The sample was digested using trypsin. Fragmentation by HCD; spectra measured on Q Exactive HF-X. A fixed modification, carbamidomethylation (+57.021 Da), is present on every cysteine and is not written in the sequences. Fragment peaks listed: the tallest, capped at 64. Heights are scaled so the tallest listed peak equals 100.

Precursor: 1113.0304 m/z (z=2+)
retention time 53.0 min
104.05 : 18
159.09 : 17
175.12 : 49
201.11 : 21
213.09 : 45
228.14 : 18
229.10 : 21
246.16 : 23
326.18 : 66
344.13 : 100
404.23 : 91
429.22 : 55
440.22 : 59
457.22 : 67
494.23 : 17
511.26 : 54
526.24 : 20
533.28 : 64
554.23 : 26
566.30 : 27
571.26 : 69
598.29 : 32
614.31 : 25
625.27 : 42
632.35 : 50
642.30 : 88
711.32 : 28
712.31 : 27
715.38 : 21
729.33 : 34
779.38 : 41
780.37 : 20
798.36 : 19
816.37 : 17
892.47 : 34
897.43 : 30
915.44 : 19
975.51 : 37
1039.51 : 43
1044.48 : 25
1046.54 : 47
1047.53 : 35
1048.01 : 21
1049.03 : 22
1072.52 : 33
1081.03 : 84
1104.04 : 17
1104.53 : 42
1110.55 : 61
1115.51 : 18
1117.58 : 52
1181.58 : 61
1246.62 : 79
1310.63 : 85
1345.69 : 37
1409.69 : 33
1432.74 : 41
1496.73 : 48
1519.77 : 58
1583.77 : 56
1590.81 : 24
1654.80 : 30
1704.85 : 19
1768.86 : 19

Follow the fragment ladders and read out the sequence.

Neutral precursor mass: 2224.046 Da, from m/z 1113.0304 at charge 2+.

y ladder (C-terminus first), start = water + proton (19.018):
y1 175.12: +156.10 = R
y2 246.16: +71.04 = A
y4 404.23: +158.07 = a gap consistent with A + S, or G + T
y5 533.28: +129.05 = E
y6 632.35: +99.07 = V
y7 779.38: +147.03 = M(+15.99)
y8 892.47: +113.09 = L/I
y9 1039.51: +147.04 = M(+15.99)
y10 1110.55: +71.04 = A
y11 1181.58: +71.03 = A
y12 1310.63: +129.05 = E
y13 1409.69: +99.06 = V
y14 1496.73: +87.04 = S
y15 1583.77: +87.04 = S
y16 1654.80: +71.03 = A
y17 1768.86: +114.06 = N
From the final y ion to the full peptide (MH+): 456.19 = a stretch of undetermined residues

For the b series, read from the N-terminus and start from a proton (1.007):
b2 229.10: +228.09 = a gap consistent with D + L/I, or E + V, or M + P, or N + N
b3 344.13: +115.03 = D
b4 457.22: +113.09 = L/I
b5 571.26: +114.04 = N
b6 642.30: +71.04 = A
b7 729.33: +87.03 = S
b8 816.37: +87.04 = S
b9 915.44: +99.07 = V
b10 1044.48: +129.04 = E
b11 1115.51: +71.03 = A

So far the sequence reads [gap 228.09]DLNASSVEAAM[Oxidation]LM[Oxidation]VE[gap 158.07]AR, with masses in place of the unread parts. Mass does not tell L from I, so L stands for either.

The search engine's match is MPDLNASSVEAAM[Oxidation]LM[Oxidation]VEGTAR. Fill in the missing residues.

228.09 = MP (calculated 228.093)
158.07 = GT (calculated 158.069)
Whole peptide: calculated 2224.017 Da, measured 2224.046.

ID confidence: almost certain, 99%
Identified fragments:
175.12	y1
246.16	y2
404.23	y4
533.28	y5
632.35	y6
779.38	y7
892.47	y8
1039.51	y9
1110.55	y10
1181.58	y11
1310.63	y12
1409.69	y13
1496.73	y14
1583.77	y15
1654.80	y16
1768.86	y17
229.10	b2
344.13	b3
457.22	b4
571.26	b5
642.30	b6
729.33	b7
816.37	b8
915.44	b9
1044.48	b10
1115.51	b11
715.38	y7-64
975.51	y9-64
1046.54	y10-64
1117.58	y11-64
1246.62	y12-64
1345.69	y13-64
1432.74	y14-64
1519.77	y15-64
1590.81	y16-64
1704.85	y17-64
554.23	b5-17
625.27	b6-17
711.32	b7-18
712.31	b7-17
798.36	b8-18
897.43	b9-18
201.11	a2
429.22	a4
614.31	a6
1081.03	precursor-64^2+
1104.04	precursor-18^2+
1104.53	precursor-17^2+
213.09	int PD
228.14	int LN
326.18	int PDL
440.22	int PDLN
511.26	int PDLNA
598.29	int PDLNAS
104.05	imm M